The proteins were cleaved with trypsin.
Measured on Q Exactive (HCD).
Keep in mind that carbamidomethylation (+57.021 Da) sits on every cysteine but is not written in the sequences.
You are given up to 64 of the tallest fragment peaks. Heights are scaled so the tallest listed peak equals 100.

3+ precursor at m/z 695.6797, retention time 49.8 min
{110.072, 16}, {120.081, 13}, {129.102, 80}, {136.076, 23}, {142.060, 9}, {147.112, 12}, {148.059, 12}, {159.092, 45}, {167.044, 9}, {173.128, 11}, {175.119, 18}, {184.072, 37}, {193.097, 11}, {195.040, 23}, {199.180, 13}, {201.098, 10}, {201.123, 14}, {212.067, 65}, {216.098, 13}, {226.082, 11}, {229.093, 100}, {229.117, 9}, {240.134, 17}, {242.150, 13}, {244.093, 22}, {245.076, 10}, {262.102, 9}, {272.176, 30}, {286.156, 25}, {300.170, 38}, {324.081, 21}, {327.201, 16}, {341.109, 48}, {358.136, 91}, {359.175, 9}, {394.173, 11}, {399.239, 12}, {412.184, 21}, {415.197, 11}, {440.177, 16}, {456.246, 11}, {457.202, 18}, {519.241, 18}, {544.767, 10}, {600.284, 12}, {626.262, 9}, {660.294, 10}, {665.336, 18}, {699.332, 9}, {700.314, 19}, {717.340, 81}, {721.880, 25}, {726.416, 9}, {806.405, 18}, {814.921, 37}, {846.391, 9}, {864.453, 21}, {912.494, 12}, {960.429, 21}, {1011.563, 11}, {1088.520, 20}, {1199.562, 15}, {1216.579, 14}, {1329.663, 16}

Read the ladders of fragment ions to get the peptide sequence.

The precursor is at m/z 695.6797, its charge is 3+, and its neutral mass is 2084.017 Da.

Series: y; read from: C-terminus; start: water plus a proton (19.018):
y1 148.059: +129.041 = E
y2 262.102: +114.043 = N
y4 519.241: +257.139 = a gap (could be E + K, or R + T, in either order)
y6 717.340: +198.099 = a gap (could be P + T, in either order)
y7 846.391: +129.051 = E
y8 960.429: +114.038 = N
y9 1088.520: +128.091 = K
y10 1216.579: +128.059 = Q
y11 1329.663: +113.084 = L/I
The last y ion falls 755.36 short of MH+, which corresponds to an open gap

Here is the b series, read from the N-terminus and starting from a proton (1.007):
b2 229.093: +228.086 = a gap (could be M + P, or N + N, in either order)
b3 358.136: +129.043 = E
b4 457.202: +99.066 = V

Given the precursor mass, the b ion at 457.202 and the y ion at 1329.663 break bonds that are 299.17 apart: a gap (could be L/I + W, in either order)

These singly charged ions give only part of the sequence: <228.086>EV<299.17>LQKNE<198.099><257.139>NE. Read L as L or I.

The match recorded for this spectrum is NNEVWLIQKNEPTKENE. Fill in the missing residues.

228.086: NN, 228.086 by calculation
299.17: WL, 299.163 by calculation
198.099: PT, 198.100 by calculation
257.139: KE, 257.138 by calculation
The peptide's calculated mass is 2084.017 Da.

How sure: 99%
Peak labels: {"y1": 148.059, "imm W": 159.092, "a2": 201.098, "internal-EV-28": 201.123, "b2-17": 212.067, "b2": 229.093, "internal-EV": 229.117, "internal-IQ": 242.150, "y2-18": 244.093, "y2-17": 245.076, "y2": 262.102, "internal-WL-28": 272.176, "internal-VW": 286.156, "internal-WL": 300.170, "internal-PTK": 327.201, "b3-17": 341.109, "b3": 358.136, "y6^2": 359.175, "internal-VWL": 399.239, "internal-EVW": 415.197, "b4-17": 440.177, "internal-EPTK": 456.246, "b4": 457.202, "y4": 519.241, "y9^2": 544.767, "y10-17^2": 600.284, "b5-17": 626.262, "y11^2": 665.336, "y6-18": 699.332, "y6-17": 700.314, "y6": 717.340, "y12^2": 721.880, "y13-17^2": 806.405, "y13^2": 814.921, "y7": 846.391, "y14^2": 864.453, "y8": 960.429, "y9": 1088.520, "y10-17": 1199.562, "y10": 1216.579, "y11": 1329.663}